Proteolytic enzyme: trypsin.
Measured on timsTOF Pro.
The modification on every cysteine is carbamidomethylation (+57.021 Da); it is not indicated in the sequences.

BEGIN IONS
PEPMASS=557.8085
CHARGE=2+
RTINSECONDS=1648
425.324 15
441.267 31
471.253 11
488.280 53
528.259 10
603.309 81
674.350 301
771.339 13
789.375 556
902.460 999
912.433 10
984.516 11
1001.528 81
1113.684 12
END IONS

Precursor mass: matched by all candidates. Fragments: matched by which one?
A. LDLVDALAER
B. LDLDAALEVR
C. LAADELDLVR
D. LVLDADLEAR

Choose D, LVLDADLEAR.

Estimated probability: 99%
Matched peaks: 902.460 = y8, 789.375 = y7, 674.350 = y6, 603.309 = y5, 1001.528 = y9, 488.280 = y4, 441.267 = b4, 471.253 = y4-NH3, 984.516 = y9-NH3